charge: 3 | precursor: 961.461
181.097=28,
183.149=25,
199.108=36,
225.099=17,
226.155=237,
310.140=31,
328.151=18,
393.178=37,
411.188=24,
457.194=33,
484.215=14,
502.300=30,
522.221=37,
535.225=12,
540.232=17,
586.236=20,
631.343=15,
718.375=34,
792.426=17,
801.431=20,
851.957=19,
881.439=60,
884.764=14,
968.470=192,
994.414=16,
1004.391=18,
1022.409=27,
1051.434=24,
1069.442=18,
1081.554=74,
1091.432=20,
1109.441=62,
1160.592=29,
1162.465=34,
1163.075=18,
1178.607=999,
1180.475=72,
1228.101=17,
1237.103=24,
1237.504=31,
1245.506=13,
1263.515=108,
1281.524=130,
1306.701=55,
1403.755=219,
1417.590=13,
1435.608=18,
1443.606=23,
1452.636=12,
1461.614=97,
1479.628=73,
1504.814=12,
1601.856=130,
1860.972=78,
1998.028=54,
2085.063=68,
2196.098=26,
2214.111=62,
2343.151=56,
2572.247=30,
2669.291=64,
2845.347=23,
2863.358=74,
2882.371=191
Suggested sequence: (-17.03)-QTPTEEESHSATPTPKPLSYSEVVER, probability 99%
Chemical formula: C124H192N32O47; From protein: Protein PSP2 (PSP2, P50109); Organism: Saccharomyces cerevisiae; Neutral mass: 2881.361 Da; Order not shown by the fragments: Q1-P3, V23-R26
Marked peaks:
1178.607 y10
226.155 int. PK
1403.755 y12
968.470 y8
2882.371 precursor
1281.524 b12
1601.856 y14
1263.515 b12-H2O
1461.614 b14-H2O
1860.972 y17
1081.554 y9
1479.628 b14
1180.475 b11
2085.063 y19
1109.441 b10
2214.111 y20
881.439 y7
2343.151 y21
1306.701 y11
1998.028 y18
393.178 b4-H2O
522.221 b5-H2O
199.108 int. TP
1162.465 b11-H2O
718.375 y6
457.194 int. PTEE
310.140 b3
502.300 y4
1160.592 y10-H2O
181.097 int. TP-H2O
1022.409 b9
2196.098 y20-H2O
411.188 b4
586.236 int. PTEEE
801.431 y14 2+
1091.432 b10-H2O
851.957 y15 2+
328.151 int. PTE
1004.391 b9-H2O
1163.075 y21-H2O 2+
540.232 b5
792.426 y14-H2O 2+
225.099 int. SH
994.414 a9
631.343 y5
1504.814 y13

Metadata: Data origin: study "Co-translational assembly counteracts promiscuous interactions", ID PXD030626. The sample comes from Saccharomyces cerevisiae. Conditions of this sample: material: affinity pull-down eluate. Proteins were cut into peptides with trypsin. Source instrument: Orbitrap Fusion Lumos. Fragment m/z values are singly charged equivalents where a charge could be assigned, and as recorded otherwise.